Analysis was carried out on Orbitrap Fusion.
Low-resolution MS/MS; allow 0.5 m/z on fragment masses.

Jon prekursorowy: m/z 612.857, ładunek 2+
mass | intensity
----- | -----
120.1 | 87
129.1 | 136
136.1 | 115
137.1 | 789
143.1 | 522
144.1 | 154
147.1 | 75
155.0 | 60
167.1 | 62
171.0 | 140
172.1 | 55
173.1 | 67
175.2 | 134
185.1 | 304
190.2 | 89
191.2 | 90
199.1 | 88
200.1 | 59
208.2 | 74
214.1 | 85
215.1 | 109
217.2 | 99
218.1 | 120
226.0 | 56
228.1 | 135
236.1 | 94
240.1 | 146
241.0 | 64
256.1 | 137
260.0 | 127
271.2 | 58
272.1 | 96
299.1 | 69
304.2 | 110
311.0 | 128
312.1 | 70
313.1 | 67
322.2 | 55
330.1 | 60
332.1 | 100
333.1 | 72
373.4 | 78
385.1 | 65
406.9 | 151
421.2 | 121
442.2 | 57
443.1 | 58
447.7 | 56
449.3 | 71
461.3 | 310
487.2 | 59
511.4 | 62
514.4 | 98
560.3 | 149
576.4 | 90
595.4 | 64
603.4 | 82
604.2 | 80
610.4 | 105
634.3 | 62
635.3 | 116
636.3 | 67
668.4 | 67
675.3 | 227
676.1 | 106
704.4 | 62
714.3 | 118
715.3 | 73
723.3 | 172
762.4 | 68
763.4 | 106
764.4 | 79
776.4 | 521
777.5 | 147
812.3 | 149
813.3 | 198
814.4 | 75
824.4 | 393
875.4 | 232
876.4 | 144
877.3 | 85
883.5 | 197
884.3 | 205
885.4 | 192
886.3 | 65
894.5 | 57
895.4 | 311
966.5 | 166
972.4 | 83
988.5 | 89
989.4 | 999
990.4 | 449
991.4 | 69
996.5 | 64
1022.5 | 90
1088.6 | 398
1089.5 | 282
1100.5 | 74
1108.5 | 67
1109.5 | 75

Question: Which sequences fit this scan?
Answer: K(+8)VNVTVDYIR(+10) (99%)

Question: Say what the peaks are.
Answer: 136.1 (Y immonium) | 167.1 (y1-H2O) | 185.1 (y1) | 208.2 (a2) | 218.1 (b2-H2O) | 236.1 (b2) | 322.2 (a3) | 332.1 (b3-H2O) | 421.2 (a4) | 449.3 (b4) | 461.3 (y3) | 576.4 (y4) | 675.3 (y5) | 676.1 (y5 13C) | 764.4 (b7) | 776.4 (y6) | 777.5 (y6 13C) | 875.4 (y7) | 876.4 (y7 13C) | 972.4 (y8-NH3) | 989.4 (y8) | 990.4 (y8 13C) | 1022.5 (b9-H2O) | 1088.6 (y9) | 1089.5 (y9 13C)